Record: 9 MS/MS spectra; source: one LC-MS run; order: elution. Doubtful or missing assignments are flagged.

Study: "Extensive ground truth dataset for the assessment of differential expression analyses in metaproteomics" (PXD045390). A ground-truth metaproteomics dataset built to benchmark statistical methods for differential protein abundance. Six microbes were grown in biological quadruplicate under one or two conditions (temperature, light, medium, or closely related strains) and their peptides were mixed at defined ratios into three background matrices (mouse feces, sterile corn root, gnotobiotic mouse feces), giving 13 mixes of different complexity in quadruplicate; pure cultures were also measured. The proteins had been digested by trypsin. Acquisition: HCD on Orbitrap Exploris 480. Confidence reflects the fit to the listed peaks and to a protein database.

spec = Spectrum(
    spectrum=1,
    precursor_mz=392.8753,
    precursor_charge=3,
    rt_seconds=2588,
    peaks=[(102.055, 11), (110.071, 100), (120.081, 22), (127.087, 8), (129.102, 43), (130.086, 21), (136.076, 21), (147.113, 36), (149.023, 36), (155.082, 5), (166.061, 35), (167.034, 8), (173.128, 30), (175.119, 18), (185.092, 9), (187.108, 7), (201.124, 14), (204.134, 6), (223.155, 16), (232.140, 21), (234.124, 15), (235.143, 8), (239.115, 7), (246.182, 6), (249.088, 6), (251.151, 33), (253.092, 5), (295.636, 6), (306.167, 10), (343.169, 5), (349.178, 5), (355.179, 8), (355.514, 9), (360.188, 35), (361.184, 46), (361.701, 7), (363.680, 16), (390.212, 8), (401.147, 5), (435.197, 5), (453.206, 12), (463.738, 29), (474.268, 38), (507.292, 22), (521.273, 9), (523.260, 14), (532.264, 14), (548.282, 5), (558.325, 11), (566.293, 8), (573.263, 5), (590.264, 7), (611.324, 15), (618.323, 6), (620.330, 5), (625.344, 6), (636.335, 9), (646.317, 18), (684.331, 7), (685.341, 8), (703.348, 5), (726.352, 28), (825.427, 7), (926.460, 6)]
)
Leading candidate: SLHIDADLHR - low, 45%
Neutral mass: 1175.604 Da
Annotation:
m/z 175.119: y1
m/z 611.324: y5
m/z 306.167: y5 2+
m/z 726.352: y6
m/z 363.680: y6 2+
m/z 201.124: b2
m/z 566.293: b5
m/z 523.260: y4-NH3
m/z 548.282: b5-H2O
m/z 173.128: a2
m/z 110.071: H immonium

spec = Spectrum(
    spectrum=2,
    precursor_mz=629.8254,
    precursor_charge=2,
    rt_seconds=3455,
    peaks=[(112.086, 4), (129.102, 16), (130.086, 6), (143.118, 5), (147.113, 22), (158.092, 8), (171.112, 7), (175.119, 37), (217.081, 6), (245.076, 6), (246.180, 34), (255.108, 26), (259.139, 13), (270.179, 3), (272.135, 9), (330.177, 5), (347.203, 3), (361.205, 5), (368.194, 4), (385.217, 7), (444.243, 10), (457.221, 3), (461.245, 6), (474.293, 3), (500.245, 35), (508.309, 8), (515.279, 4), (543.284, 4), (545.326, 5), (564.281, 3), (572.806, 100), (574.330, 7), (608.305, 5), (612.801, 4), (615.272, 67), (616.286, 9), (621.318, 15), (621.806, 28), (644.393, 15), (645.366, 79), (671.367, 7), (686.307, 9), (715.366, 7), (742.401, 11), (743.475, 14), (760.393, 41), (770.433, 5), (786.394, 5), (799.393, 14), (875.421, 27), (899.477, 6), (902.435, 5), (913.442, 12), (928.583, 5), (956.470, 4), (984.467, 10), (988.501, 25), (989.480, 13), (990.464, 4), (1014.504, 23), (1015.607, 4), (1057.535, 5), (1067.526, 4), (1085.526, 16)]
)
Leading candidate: GLVSC[Carbamidomethyl]AGVAPAEK - high, 90%
Mods: carbamidomethylation on C5 | Precursor error: -2.0 ppm | Protein's organism: Rhizobium johnstonii | Neutral mass: 1257.636 Da
Annotation:
m/z 147.113: y1
m/z 444.243: y4
m/z 515.279: y5
m/z 671.367: y7
m/z 742.401: y8
m/z 902.435: y9
m/z 989.480: y10
m/z 171.112: b2
m/z 270.179: b3
m/z 129.102: y1-H2O
m/z 130.086: y1-NH3
m/z 143.118: a2
m/z 621.318: precursor-NH3 2+
Further peaks fit a co-eluting peptide: DRIDDALNATR, charge 2, m/z 630.32; its peaks: y1 175.119, b2 272.135, y3 347.203, b3 385.217, y4 461.245, b4 500.245, y5 574.330, b5 615.272, y6 645.366, b6 686.307, y7 760.393, b7 799.393, y8 875.421, b9 984.467, y9 988.501

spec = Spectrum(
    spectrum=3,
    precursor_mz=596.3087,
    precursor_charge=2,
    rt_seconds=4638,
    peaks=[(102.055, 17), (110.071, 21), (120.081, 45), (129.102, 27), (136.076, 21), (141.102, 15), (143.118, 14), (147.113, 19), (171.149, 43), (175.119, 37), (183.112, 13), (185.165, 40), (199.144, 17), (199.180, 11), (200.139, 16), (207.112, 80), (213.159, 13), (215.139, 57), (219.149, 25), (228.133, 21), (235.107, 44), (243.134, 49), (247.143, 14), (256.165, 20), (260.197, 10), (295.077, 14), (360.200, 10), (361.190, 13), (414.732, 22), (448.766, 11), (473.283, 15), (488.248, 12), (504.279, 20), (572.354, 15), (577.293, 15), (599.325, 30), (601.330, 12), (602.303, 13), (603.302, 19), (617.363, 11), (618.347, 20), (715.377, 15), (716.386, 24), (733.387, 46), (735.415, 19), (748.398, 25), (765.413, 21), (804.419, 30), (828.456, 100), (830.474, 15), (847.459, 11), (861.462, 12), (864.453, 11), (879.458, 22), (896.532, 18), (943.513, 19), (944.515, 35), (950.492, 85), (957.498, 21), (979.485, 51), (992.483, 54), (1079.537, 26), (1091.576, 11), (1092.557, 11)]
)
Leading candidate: SFEPNLSIER - low, 60%
Neutral mass: 1190.603 Da
Annotation:
m/z 175.119: y1
m/z 504.279: y4
m/z 617.363: y5
m/z 828.456: y7
m/z 414.732: y7 2+
m/z 957.498: y8
m/z 235.107: b2
m/z 207.112: a2
m/z 102.055: E immonium
m/z 120.081: F immonium
Further peaks fit a co-eluting peptide: VVGMAGVLDSSR, charge 2, m/z 595.81; its peaks: b2 199.144, b3 256.165, y5 577.293, y7 733.387, y8 804.419, y10 992.483

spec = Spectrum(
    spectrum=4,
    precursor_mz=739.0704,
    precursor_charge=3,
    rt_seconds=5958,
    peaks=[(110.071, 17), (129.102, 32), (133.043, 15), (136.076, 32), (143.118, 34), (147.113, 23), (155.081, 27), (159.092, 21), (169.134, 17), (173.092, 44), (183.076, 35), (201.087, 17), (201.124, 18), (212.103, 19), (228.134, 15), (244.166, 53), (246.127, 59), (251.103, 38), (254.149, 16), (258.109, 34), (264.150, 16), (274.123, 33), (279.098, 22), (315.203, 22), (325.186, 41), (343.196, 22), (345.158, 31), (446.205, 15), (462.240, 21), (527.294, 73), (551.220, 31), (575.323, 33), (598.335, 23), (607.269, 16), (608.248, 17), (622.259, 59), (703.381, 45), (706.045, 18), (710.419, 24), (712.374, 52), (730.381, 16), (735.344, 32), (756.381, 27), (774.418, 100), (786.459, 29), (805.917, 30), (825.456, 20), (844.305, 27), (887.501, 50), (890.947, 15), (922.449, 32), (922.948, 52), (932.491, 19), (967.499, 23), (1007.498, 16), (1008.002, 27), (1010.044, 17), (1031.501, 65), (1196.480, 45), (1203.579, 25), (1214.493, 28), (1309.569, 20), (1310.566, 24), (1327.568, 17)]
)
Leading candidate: VPGVETNTGPLGHGLPVAIGMAK - low, 60%
Neutral mass: 2214.189 Da
Annotation:
m/z 147.113: y1
m/z 786.459: y8
m/z 1010.044: y21 2+
m/z 706.045: y22 3+
m/z 254.149: b3
m/z 129.102: y1-H2O
m/z 201.124: y2-NH3
m/z 169.134: a2
m/z 110.071: H immonium
Further peaks fit a co-eluting peptide: EAGIGSSSHSADDILAQLM[Oxidation]APK, charge 3, m/z 738.70; its peaks: b2 201.087, y2 244.166, b3 258.109, y3 315.203, y4 462.240, y5 575.323, y6 703.381, y7 774.418, y8 887.501, b13 1214.493, b14 1327.568

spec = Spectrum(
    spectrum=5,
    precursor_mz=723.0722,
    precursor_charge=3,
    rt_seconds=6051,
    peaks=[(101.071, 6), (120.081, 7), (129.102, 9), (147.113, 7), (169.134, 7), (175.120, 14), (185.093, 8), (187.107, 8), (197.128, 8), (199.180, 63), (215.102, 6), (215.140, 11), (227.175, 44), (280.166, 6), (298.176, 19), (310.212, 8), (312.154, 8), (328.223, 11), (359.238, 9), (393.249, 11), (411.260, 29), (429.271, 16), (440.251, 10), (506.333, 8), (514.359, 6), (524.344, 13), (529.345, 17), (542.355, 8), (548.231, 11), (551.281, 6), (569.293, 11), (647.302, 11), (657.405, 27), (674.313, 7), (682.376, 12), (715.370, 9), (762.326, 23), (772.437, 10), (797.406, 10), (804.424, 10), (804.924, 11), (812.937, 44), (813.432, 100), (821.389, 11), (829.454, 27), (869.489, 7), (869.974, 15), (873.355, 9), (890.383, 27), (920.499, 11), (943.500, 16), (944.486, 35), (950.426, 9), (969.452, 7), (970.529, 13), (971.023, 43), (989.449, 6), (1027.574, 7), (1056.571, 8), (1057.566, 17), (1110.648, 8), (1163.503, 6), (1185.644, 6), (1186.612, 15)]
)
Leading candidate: none found
Neutral mass: 2166.195 Da

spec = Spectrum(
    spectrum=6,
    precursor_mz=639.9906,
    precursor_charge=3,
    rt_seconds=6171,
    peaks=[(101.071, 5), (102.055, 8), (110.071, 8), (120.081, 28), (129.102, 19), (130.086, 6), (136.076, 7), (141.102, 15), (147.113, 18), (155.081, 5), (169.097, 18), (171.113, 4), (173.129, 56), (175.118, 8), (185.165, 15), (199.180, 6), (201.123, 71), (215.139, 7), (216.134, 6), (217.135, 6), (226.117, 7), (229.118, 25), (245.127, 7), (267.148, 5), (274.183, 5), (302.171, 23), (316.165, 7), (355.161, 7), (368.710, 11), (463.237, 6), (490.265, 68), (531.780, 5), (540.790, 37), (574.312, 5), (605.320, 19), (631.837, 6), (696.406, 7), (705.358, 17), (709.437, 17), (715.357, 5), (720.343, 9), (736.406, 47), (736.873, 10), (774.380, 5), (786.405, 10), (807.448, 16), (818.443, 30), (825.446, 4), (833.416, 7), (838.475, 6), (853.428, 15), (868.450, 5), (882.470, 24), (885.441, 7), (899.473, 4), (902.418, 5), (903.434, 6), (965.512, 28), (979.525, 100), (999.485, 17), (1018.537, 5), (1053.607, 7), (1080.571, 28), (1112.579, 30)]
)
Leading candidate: no confident match
Neutral mass: 1916.950 Da
Part of the spectrum fits: APFFLMQEAVK, charge 2, m/z 640.84; its peaks: y1 147.113, b2 169.097, b3 316.165, b4 463.237, y6 705.358, y7 818.443, y8 965.512, y9 1112.579

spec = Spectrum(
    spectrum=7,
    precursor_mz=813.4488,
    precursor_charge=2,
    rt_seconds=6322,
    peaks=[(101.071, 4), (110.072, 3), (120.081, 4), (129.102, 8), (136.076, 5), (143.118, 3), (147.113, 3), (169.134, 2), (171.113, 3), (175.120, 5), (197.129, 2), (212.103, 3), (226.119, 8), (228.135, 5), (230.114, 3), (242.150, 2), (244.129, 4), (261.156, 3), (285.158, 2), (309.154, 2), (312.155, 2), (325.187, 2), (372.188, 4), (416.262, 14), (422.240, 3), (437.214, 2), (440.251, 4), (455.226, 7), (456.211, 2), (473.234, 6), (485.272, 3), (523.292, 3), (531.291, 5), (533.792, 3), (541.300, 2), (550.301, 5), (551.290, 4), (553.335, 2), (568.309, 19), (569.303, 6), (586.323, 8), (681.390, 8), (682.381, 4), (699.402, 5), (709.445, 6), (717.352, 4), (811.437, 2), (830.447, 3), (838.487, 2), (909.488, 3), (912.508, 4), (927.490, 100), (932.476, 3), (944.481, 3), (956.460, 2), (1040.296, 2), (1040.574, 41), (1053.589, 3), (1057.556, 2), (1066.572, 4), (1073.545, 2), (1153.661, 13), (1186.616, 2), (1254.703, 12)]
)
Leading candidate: none found
Neutral mass: 1624.883 Da

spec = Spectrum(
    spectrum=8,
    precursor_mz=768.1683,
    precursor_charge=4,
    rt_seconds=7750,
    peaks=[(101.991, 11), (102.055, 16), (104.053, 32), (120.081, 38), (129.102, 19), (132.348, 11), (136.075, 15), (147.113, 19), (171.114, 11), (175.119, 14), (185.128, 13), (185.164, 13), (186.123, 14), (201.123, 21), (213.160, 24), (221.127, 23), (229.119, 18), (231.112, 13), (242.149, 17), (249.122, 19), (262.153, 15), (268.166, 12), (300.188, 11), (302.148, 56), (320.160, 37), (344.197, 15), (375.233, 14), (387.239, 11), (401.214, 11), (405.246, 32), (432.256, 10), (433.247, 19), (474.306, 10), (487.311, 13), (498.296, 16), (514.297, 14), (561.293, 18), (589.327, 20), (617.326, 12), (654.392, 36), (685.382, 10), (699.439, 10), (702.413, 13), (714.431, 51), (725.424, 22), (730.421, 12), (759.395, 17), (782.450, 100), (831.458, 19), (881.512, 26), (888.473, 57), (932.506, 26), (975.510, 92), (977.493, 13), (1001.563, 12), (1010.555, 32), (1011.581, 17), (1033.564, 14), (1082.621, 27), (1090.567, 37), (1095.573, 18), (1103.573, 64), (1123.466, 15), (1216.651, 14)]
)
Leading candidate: IGPFVVNAPMVLGHEAAGTVVEVGAGVTHLK - high, 90%
Mods: none | Precursor error: -1.3 ppm | Neutral mass: 3068.644 Da
Annotation:
m/z 147.113: y1
m/z 498.296: y4
m/z 654.392: y6
m/z 725.424: y7
m/z 782.450: y8
m/z 881.512: y9
m/z 1010.555: y10
m/z 171.114: b2
m/z 268.166: b3
m/z 514.297: b5
m/z 129.102: y1-H2O
m/z 432.256: y9-H2O 2+
m/z 300.188: internal TVV
m/z 302.148: internal GPF
m/z 344.197: internal PFV
m/z 401.214: internal GPFV
m/z 102.055: E immonium
m/z 104.053: M immonium
m/z 120.081: F immonium

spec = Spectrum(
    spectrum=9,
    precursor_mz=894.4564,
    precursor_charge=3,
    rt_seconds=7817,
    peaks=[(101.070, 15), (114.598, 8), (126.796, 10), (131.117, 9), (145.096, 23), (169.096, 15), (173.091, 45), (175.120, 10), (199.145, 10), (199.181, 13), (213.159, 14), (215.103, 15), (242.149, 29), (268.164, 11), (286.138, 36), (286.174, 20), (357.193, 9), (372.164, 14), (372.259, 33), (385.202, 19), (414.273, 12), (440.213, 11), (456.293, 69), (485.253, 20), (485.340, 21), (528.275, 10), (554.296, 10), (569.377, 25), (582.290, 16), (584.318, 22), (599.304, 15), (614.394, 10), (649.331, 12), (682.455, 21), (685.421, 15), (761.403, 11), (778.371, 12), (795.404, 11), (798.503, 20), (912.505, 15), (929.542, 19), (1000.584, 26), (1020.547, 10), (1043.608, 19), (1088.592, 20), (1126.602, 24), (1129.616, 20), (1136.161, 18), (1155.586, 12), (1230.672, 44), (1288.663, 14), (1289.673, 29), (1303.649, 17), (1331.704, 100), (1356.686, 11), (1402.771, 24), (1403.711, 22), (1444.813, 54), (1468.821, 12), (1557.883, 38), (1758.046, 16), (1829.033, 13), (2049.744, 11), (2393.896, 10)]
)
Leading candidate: no peptide assigned
Neutral mass: 2680.347 Da